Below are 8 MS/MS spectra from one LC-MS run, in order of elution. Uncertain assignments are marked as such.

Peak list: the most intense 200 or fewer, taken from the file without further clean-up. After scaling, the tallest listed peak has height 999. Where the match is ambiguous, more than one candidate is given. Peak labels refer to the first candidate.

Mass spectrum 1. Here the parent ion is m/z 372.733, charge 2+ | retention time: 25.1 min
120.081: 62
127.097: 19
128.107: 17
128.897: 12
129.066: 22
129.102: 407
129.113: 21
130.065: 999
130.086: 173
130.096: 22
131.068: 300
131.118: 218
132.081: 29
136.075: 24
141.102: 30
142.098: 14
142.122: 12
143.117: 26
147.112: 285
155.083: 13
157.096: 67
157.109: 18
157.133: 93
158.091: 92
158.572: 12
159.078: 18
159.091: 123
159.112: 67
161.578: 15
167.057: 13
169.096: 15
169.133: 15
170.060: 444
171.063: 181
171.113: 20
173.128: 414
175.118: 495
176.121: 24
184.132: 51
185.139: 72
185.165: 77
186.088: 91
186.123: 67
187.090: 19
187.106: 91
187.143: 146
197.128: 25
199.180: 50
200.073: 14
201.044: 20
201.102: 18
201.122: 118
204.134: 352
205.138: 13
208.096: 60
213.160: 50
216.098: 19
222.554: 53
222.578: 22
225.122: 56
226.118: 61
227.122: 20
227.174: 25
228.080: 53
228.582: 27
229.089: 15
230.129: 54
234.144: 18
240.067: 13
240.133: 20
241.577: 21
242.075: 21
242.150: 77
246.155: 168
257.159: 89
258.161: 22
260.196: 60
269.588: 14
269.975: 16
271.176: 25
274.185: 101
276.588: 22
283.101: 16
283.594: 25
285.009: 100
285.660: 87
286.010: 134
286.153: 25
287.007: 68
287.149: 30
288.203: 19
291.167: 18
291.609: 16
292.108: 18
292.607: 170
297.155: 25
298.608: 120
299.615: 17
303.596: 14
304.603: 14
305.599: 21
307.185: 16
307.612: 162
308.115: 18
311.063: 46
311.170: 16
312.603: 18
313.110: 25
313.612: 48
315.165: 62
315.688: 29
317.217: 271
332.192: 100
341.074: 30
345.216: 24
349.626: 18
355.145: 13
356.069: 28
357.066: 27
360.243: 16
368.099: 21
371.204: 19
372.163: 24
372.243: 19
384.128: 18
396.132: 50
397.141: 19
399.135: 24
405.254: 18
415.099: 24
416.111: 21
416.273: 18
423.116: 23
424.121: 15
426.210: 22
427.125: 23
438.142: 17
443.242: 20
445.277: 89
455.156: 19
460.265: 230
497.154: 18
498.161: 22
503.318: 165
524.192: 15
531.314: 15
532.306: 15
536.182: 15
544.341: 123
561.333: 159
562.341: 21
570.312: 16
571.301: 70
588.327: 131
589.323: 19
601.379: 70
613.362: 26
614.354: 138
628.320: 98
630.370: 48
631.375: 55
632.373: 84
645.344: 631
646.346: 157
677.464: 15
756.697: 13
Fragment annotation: y1 +K = 147.112, y2 +G = 204.134, y3 +L = 317.217, y5 +SV = 503.318, y6 +Q = 631.375, b2 +LQ = 242.150, y1-18 = 129.102, y1-17 = 130.086, y2-18 = 186.123, y2-17 = 187.106, y6-18 = 613.362, y6-17 = 614.354, y6-18^2 = 307.185, b2-17 = 225.122, b3-18 = 311.170, y2+i = 205.138
Interpretation: LQSVLGK [55%] / LSNLGIK [5%]

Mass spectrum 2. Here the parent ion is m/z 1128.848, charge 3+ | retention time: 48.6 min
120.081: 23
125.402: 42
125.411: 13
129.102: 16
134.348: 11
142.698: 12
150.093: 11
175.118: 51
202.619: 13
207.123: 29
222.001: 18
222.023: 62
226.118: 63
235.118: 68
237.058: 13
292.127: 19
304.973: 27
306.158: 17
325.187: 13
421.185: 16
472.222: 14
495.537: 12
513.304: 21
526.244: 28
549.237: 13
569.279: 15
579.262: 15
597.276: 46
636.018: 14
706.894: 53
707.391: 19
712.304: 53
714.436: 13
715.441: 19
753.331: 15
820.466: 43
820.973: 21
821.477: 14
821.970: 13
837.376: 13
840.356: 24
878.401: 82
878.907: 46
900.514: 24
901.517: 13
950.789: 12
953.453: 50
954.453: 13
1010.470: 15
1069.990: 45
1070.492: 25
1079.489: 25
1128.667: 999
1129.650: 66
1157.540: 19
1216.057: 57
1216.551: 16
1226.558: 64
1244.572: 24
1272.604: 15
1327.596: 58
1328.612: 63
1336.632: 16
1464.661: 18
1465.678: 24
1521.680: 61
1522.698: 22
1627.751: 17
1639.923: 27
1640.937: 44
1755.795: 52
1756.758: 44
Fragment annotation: no ion series assigned
Interpretation: none found

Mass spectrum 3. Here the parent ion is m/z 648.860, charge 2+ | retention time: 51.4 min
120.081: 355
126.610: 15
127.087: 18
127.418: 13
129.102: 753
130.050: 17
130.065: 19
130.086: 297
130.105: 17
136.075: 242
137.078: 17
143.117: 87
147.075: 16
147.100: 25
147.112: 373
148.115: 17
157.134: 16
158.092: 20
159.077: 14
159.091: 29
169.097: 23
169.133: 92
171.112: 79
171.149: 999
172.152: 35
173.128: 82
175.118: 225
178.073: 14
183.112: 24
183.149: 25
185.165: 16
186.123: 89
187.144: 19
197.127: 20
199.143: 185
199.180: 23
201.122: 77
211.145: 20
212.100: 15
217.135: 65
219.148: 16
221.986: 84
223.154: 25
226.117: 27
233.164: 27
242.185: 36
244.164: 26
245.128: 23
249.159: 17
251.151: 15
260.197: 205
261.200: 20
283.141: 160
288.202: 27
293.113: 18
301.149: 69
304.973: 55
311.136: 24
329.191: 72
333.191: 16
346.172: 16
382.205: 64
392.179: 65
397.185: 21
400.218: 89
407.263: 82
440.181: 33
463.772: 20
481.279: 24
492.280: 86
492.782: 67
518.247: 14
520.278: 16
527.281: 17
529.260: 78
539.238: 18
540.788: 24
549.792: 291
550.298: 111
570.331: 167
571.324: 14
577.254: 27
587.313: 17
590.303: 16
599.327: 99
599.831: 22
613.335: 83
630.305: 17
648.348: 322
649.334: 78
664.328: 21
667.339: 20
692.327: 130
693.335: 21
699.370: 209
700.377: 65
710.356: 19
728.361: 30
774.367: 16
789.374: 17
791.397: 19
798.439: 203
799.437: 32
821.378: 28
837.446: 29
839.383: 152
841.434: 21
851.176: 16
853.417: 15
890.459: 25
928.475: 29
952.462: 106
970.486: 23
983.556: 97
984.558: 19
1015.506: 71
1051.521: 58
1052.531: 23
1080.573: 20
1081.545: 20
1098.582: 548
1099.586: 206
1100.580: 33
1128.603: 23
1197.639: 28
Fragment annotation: no ion series assigned
Interpretation: none found

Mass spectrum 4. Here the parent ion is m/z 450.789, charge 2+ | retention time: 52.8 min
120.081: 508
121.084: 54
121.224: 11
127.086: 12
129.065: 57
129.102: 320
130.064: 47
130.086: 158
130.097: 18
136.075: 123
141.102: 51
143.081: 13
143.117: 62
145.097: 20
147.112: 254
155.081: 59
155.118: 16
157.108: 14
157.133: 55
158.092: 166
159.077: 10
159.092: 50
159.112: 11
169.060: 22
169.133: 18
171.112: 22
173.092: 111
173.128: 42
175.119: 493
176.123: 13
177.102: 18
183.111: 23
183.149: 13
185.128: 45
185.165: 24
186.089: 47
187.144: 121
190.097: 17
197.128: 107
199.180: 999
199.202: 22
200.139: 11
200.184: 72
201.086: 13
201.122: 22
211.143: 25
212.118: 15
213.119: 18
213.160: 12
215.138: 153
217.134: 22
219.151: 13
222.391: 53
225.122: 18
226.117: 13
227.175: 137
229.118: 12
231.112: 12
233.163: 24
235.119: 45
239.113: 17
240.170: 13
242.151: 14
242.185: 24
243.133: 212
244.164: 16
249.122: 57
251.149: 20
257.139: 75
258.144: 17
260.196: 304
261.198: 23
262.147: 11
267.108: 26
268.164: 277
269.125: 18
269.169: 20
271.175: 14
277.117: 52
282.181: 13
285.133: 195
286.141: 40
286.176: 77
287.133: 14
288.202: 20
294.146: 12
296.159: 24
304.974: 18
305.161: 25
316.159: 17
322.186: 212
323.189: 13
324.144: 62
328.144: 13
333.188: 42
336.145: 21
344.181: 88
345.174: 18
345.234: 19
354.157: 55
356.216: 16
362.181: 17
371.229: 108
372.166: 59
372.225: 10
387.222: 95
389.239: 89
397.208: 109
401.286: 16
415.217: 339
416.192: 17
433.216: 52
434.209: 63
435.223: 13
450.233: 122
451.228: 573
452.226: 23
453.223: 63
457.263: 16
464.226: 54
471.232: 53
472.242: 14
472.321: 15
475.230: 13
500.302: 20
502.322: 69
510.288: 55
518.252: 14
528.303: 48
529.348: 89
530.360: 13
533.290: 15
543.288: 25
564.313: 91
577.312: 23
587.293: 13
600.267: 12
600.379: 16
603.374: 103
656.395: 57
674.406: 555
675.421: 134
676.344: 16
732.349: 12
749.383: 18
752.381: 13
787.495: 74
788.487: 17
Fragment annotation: y1 +K = 147.112, y2 +I = 260.196, y3 +E = 389.239, y4 +L = 502.322, y5 +T = 603.374, y6 +A = 674.406, y7 +I = 787.495, b2 +LI = 227.175, y1-18 = 129.102, y1-17 = 130.086, y2-18 = 242.185, y3-18 = 371.229, y6-18 = 656.395, a2 = 199.180, IAT-18 internal = 268.164, IAT internal = 286.176, TLE internal = 344.181, LEI internal = 356.216, ATLE internal = 415.217, TLEI internal = 457.263, a2+i = 200.184, y2+i = 261.198, IAT-18 internal+i = 269.169
Interpretation: LIATLEIK [99%]
Modifications: none
Elemental formula: C42H77N9O12
Monoisotopic mass: 899.5692 Da
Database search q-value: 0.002
Apparently also in the isolation window: HFSVEGQLEFR, charge 3, m/z 450.22; its peaks: y1 = 175.119, b2 = 285.133, y2 = 322.186, b3 = 372.166, y3 = 451.228, b4 = 471.232, y4 = 564.313

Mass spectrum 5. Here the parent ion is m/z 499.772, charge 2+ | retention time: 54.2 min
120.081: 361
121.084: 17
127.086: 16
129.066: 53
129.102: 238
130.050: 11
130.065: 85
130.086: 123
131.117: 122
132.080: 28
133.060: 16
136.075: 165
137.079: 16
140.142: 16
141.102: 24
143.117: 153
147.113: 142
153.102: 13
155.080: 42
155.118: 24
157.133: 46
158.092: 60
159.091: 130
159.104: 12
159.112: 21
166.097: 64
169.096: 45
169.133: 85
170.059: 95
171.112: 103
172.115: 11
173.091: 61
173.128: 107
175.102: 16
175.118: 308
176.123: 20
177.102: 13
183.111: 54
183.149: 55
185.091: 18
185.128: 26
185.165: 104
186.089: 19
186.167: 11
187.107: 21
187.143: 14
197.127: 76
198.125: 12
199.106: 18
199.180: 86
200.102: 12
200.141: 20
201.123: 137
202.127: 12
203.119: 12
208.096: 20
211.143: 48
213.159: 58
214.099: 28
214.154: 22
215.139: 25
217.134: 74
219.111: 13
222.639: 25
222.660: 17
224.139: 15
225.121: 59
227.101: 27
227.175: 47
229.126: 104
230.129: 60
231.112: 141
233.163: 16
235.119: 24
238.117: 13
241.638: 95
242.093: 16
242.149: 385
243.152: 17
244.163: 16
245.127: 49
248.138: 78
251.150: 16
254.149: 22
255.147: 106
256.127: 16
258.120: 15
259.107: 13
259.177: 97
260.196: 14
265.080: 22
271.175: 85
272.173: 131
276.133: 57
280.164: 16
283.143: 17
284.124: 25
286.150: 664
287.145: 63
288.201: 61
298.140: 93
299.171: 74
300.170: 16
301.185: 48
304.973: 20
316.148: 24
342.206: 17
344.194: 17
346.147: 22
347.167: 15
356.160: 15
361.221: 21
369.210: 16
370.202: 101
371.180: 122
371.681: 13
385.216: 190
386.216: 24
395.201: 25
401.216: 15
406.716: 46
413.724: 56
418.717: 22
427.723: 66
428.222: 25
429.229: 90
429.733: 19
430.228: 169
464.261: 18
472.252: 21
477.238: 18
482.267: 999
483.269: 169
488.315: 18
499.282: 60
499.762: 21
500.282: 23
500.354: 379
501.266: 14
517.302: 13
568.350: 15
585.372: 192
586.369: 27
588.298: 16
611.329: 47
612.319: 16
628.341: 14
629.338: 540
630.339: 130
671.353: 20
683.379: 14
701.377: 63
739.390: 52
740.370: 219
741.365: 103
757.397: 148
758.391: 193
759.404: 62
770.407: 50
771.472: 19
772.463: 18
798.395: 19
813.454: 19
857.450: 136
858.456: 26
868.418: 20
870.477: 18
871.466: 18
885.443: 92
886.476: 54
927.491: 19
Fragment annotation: y1 +K = 147.113, y2 +I = 260.196, y5 +THM = 629.338, y6 +Q = 757.397, y7 +L = 870.477, b2 +GA = 129.066, b3 +L = 242.149, b4 +Q = 370.202, y1-18 = 129.102, y1-17 = 130.086, y5-18 = 611.329, y5-17 = 612.319, y6-18 = 739.390, y6-17 = 740.370, b3-18 = 224.139, a3 = 214.154, b3+i = 243.152, y5+i = 630.339
Interpretation: GALQTHMIK [30%]

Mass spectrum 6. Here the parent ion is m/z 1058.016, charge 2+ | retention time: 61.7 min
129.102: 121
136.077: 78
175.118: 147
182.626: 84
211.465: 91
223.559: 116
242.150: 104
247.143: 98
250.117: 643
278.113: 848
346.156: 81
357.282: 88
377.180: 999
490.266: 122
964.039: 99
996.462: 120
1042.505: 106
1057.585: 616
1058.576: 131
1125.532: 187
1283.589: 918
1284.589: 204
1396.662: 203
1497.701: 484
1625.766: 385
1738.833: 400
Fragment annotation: no ion series assigned
Interpretation: unidentified

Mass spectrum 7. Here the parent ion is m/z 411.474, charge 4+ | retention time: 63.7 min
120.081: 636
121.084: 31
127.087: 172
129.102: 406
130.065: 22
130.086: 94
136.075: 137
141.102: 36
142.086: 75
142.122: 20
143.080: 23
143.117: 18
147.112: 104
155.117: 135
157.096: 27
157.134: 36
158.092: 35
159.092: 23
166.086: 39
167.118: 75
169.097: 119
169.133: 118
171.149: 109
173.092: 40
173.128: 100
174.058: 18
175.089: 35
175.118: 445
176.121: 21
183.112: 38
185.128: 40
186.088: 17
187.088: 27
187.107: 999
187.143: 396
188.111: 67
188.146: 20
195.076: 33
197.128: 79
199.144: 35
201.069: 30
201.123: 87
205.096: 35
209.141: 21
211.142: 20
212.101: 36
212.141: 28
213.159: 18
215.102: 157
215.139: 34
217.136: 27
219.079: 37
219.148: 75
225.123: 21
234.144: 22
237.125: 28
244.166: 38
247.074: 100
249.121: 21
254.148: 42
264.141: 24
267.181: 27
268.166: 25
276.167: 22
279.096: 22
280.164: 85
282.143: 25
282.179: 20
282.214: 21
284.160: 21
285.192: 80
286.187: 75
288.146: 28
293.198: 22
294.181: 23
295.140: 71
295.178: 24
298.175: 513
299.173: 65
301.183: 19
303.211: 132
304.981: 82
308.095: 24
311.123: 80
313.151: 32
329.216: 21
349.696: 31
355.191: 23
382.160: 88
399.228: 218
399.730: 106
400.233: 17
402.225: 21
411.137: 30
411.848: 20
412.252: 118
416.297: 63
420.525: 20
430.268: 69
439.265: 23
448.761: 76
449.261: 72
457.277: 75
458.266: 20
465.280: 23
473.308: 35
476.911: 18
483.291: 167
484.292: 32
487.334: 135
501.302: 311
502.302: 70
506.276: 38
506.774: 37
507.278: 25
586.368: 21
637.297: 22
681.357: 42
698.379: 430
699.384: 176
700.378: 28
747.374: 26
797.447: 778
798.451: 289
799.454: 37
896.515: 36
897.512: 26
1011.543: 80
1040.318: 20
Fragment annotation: no ion series assigned
Interpretation: unassigned

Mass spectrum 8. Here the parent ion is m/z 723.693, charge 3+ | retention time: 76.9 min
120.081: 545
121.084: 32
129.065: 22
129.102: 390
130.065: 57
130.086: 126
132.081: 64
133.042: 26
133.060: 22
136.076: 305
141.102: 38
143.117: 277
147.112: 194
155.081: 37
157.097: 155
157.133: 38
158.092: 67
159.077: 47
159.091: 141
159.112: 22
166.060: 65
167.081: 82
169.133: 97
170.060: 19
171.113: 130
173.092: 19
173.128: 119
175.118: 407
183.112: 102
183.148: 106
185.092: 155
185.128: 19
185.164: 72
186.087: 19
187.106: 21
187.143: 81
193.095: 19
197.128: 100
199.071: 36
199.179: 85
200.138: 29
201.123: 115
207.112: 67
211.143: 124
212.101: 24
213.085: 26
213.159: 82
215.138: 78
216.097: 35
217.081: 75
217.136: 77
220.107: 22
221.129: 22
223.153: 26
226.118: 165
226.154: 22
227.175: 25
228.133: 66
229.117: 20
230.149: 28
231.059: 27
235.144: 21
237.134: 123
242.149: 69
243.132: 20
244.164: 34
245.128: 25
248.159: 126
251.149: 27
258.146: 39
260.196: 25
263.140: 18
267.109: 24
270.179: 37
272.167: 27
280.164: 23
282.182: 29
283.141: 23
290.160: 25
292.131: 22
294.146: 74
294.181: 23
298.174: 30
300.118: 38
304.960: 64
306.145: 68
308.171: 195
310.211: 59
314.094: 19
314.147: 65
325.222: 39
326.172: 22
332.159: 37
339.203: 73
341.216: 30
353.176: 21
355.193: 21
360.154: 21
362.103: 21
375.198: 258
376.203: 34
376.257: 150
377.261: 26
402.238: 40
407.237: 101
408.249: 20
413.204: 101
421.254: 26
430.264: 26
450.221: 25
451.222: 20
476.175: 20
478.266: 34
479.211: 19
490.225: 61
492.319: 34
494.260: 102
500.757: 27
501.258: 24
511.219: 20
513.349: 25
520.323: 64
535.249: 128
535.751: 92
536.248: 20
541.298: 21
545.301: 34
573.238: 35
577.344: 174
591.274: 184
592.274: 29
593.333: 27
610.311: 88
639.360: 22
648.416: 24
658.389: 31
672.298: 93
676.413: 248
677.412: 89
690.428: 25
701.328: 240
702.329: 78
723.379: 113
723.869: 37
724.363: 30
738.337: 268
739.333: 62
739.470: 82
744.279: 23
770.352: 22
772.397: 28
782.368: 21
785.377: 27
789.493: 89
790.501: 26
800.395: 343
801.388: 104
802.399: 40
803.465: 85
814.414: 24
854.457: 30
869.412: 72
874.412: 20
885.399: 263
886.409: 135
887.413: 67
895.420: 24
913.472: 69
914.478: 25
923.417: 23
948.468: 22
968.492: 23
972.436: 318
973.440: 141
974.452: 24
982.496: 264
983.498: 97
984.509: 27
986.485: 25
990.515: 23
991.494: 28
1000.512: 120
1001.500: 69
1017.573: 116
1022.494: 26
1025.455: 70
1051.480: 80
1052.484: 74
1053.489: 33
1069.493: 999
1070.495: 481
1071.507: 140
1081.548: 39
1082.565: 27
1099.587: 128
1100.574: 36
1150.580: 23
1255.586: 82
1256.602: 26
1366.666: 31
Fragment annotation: no ion series assigned
Interpretation: unidentified

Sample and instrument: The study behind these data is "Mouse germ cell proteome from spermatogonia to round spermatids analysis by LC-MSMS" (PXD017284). The sample is from Mus musculus. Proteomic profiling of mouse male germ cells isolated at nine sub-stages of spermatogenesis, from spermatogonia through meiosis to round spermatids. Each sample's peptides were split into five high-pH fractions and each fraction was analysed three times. Digestion was done with trypsin. Fragmentation by HCD; spectra measured on Q Exactive HF.